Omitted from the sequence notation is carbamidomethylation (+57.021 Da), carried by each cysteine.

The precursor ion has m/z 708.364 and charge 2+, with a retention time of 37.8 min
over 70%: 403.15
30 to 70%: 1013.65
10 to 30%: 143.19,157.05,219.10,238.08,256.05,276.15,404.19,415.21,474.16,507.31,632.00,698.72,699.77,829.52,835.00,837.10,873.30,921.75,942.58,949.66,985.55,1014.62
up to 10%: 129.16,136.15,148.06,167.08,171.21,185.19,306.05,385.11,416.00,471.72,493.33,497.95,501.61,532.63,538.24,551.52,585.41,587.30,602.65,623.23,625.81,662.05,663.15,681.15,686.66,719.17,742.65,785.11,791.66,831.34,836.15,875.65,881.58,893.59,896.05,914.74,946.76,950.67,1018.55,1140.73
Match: VVRPETM(ox)LAPSAE
Confidence: 0.99
Modifications: oxidation on M7; Calculated mass: 1414.7126 Da; Backbone bonds with an ion: 6 of 12; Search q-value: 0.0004; Protein: Fumarate hydratase class II (fumC, A0AAX3W8Y6); Protein's organism: Methylorubrum extorquens; Observed mass: 1414.713 Da
Fragment ions:
* 148.06 = y(1)
* 171.21 = a(2)
* 219.10 = y(2)
* 306.05 = y(3)
* 385.11 = y(4)-H2O
* 403.15 = y(4)
* 404.19 = y(4) M+1
* 415.21 = b(7)++
* 471.72 = b(8)++
* 474.16 = y(5)
* 507.31 = b(9)++
* 587.30 = y(6)
* 829.52 = b(7)
* 942.58 = b(8)
* 985.55 = a(9)
* 1013.65 = b(9)
* 1014.62 = b(9) M+1

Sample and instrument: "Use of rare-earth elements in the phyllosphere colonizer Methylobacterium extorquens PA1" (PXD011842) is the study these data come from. organism=Methylorubrum extorquens PA1. Experimental condition: strain: PA1; material: bacterial cells; setting: in planta (Arabidopsis thaliana phyllosphere). For digestion, trypsin was used. MS2 spectra: HCD, acquired on Orbitrap Fusion. Expect fragment mass errors of up to 0.5 m/z.